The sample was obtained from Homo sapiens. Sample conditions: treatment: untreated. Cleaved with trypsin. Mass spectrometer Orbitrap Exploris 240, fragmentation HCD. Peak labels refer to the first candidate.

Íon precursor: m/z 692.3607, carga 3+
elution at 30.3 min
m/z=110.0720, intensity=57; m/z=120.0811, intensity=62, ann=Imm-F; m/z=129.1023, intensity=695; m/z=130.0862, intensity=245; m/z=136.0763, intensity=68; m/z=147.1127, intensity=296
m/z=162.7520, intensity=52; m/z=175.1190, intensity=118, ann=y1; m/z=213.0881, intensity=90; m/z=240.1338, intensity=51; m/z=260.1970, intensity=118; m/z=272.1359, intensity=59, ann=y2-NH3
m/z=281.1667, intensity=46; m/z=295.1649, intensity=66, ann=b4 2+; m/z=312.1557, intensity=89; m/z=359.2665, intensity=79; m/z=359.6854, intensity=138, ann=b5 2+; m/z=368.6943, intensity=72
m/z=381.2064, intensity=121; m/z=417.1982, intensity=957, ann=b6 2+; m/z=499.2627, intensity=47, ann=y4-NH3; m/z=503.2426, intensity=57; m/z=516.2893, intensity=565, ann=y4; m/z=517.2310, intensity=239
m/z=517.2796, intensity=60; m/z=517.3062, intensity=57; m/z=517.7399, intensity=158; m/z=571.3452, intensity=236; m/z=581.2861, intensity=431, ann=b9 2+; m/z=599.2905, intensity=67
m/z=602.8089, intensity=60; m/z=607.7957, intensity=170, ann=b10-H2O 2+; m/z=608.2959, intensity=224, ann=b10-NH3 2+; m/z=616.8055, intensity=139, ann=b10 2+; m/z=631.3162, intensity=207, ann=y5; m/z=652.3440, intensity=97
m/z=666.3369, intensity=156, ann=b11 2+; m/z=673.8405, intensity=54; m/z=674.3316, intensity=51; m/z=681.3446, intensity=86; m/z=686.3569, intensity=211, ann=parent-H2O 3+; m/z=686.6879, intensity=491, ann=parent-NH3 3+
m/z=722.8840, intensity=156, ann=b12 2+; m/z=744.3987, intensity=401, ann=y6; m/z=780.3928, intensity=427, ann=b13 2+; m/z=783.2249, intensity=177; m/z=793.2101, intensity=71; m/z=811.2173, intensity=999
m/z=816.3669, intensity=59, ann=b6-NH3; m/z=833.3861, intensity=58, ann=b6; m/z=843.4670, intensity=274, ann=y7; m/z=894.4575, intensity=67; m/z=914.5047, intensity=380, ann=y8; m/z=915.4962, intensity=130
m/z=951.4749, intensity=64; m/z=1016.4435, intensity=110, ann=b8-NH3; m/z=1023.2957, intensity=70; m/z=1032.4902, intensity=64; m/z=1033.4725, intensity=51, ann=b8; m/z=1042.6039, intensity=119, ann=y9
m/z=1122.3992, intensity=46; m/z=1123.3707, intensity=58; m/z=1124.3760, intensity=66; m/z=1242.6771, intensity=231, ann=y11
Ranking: {"FRREEDAEKAVIDLNNR": 0.99}
Modifications: none
Chemical formula: C87H143N29O30
Monoisotopic mass: 2074.0556 Da
Precursor error: +2.3 ppm
Matched intensity: 55%
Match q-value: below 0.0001
Precursor neutral mass: 2074.060 Da